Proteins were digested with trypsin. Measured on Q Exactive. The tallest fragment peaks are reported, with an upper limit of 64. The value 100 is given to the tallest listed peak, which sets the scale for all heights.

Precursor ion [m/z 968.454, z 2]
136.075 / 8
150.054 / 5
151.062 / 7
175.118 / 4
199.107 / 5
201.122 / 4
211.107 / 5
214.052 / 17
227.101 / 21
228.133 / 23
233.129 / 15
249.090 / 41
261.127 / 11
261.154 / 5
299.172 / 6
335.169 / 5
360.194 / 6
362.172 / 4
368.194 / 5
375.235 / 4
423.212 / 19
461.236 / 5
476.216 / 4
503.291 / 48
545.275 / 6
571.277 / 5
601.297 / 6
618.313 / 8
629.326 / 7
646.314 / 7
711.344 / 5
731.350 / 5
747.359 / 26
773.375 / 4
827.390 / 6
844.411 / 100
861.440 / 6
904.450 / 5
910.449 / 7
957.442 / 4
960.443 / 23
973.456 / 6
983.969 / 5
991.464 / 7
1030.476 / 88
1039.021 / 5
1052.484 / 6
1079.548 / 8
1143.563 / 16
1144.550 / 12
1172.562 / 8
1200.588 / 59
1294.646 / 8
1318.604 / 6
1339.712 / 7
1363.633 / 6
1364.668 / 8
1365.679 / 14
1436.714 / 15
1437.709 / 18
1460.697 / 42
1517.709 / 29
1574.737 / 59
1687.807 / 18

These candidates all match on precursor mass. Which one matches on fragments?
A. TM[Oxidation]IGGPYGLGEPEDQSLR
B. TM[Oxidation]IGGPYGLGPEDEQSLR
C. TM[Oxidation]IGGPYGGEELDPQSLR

A fits best.

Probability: 99%
Identified fragments:
136.075 → immonium Y
175.118 → y1
199.107 → EP-CO internal
201.122 → SL internal
227.101 → EP internal
233.129 → M[Oxidation]I-CO internal
249.090 → b2
261.127 → M[Oxidation]I internal
362.172 → b3
375.235 → y3
476.216 → b5
503.291 → y4
601.297 → y5-NH3
618.313 → y5
747.359 → y6
827.390 → y7-NH3
844.411 → y7
973.456 → y8
1030.476 → y9
1143.563 → y10
1200.588 → y11
1318.604 → b13
1363.633 → y12
1460.697 → y13
1517.709 → y14
1574.737 → y15
1687.807 → y16
Probable co-eluting peptide: VQASLAANTFAITGQAENK/2 at m/z 967.50, with b2 228.133, y2 261.154, b3 299.172, y4 461.236, y6 646.314, y13 1364.668